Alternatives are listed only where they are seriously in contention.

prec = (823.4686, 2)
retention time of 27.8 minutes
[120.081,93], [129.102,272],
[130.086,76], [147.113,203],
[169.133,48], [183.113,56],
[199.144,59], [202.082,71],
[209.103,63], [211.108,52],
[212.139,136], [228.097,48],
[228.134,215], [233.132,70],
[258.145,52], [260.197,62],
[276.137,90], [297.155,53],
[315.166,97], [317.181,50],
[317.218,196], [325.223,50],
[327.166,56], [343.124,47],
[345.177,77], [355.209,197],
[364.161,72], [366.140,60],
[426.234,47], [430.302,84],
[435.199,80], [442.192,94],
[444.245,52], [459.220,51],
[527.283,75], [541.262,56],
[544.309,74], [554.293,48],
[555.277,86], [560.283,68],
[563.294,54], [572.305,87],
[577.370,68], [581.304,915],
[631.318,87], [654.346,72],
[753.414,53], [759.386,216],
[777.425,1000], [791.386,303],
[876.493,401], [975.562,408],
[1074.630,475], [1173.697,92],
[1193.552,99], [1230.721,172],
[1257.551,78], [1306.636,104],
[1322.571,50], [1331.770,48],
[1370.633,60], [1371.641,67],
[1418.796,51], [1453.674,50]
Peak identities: none
Assignment: unidentified

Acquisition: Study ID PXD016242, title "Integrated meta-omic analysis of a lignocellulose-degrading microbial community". Conditions of this sample: organism: SEM1b microbial consortium (Ruminiclostridium thermocellum, Coprothermobacter proteolyticus, Methanothermobacter thermautotrophicus and others); material: cells from culture; medium: spruce cellulose medium; time: 23 h. The protease used was trypsin. MS2 spectra: HCD, acquired on Q Exactive.